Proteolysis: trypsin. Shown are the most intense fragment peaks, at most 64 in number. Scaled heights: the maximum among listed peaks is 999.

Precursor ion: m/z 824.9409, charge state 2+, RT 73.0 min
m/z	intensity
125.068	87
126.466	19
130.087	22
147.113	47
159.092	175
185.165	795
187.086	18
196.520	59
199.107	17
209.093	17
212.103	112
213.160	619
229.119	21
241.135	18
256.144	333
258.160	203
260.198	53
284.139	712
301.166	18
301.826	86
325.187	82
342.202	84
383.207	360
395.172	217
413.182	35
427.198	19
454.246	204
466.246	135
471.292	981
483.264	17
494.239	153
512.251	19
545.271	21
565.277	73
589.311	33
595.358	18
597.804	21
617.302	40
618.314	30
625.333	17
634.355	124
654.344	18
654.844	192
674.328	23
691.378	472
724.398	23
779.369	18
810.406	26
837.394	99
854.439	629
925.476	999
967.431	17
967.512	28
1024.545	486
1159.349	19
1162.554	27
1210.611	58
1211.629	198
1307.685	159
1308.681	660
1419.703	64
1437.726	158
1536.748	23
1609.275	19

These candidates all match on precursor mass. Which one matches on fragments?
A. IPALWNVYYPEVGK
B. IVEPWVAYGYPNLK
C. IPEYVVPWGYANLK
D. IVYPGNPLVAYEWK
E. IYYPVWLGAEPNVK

B, IVEPWVAYGYPNLK. Matched b and y ions by option: 1 for A, 14 for B, 2 for C, 2 for D and 1 for E.

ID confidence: near certain
Fragment assignments: 130.087 [y1-NH3+], 147.113 [y1+], 159.092 [imm(W)], 185.165 [a2+], 212.103 [internal PN], 213.160 [b2+], 229.119 [internal VE], 256.144 [internal PW-CO], 260.198 [y2+], 284.139 [internal PW], 325.187 [internal PNL], 342.202 [b3+], 383.207 [internal PWV], 395.172 [internal EPW-H2O], 413.182 [internal EPW], 454.246 [internal PWVA], 471.292 [y4+], 512.251 [internal VEPW], 625.333 [b5+], 634.355 [y5+], 654.344 [y11++], 674.328 [internal PWVAYG], 691.378 [y6+], 724.398 [b6+], 854.439 [y7+], 925.476 [y8+], 1024.545 [y9+], 1307.685 [y11+], 1419.703 [y12-NH3+]